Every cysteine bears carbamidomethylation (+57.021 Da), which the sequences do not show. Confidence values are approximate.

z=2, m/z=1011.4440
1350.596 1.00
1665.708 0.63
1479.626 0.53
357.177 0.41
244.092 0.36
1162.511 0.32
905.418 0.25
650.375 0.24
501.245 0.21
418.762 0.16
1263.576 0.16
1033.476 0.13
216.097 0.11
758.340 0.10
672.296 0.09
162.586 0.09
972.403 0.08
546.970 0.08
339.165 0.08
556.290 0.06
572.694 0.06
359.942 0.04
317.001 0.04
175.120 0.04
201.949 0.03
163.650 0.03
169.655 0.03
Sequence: NELWESTEQFQEYYR, probability 99%
Mods: none
Formula: C91H124N22O31
Calculated mass: 2020.8803 Da
Precursor mass error: -3.4 ppm
Share of listed intensity explained: 84%
Cleavages seen: 11 of 14
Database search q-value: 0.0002
From protein: LOW QUALITY PROTEIN: WD repeat-containing protein 47-like (LOC113114195, A0A6P6QTI6)
Residues: 411-425
Neutral mass: 2020.873 Da
Residues the ladder does not order: N1-E2, Q11-E12
Explained peaks: 175.12 -> y1; 216.10 -> a2; 244.09 -> b2; 339.17 -> b3-H2O; 357.18 -> b3; 501.25 -> y3; 672.30 -> b5; 758.34 -> y5; 905.42 -> y6; 972.40 -> b8-NH3; 1033.48 -> y7; 1162.51 -> y8; 1263.58 -> y9; 1350.60 -> y10; 1479.63 -> y11; 1665.71 -> y12

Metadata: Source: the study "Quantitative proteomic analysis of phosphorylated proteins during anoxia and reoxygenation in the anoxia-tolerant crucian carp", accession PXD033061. Sample origin: Carassius carassius. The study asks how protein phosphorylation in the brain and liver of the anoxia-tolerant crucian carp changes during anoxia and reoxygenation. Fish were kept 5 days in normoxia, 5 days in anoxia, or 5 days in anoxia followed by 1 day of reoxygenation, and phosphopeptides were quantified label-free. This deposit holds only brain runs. Recorded for this sample: material: brain; extract: phosphopeptides (TiO2 enrichment). The digest was prepared with trypsin. Spectrometer: Q Exactive.